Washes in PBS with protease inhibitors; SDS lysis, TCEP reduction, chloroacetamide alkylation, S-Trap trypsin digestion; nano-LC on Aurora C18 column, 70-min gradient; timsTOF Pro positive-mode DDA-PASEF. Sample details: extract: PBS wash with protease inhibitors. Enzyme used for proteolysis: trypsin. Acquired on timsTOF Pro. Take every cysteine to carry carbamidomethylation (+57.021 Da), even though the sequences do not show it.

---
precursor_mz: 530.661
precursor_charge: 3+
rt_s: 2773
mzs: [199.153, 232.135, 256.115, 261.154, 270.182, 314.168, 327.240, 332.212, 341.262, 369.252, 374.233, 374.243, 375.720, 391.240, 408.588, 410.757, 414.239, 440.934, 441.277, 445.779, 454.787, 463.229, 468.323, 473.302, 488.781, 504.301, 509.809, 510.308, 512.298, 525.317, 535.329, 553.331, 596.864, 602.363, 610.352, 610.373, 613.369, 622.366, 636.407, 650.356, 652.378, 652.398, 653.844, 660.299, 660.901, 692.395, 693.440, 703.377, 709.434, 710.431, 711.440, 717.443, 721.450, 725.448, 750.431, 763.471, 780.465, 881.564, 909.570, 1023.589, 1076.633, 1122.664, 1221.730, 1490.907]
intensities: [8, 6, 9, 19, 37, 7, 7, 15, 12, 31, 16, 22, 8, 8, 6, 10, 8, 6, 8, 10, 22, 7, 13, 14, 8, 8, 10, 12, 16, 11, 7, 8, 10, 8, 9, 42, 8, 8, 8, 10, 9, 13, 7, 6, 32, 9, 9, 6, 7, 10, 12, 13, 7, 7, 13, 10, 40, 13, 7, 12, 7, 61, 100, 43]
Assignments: y2 +NK at 261.15, y3 +L at 374.24, y4 +V at 473.30, y5 +H at 610.37, y6 +V at 709.43, y7 +A at 780.47, y8^2+ +K at 454.79, y9 +D at 1023.59, y9^2+ at 512.30, y10 +V at 1122.66, y11 +V at 1221.73, y12^2+ +V at 660.90, y13^2+ +L at 717.44, y14 +G at 1490.91, b3 +VGL at 270.18, b4 +V at 369.25, b5 +V at 468.32, b9^2+ at 441.28, y6-NH3 at 692.40, y10-NH3^2+ at 553.33, y11-H2O^2+ at 602.36, y12-NH3^2+ at 652.40
Plausible peptides:
1. VGLVVVDKAVHVLNK - firm, 99%
Chemical formula: C73H128N20O19
Calculated monoisotopic mass: 1588.9665 Da
Matched intensity: 60%
Residues whose order the peaks leave open: N14-K15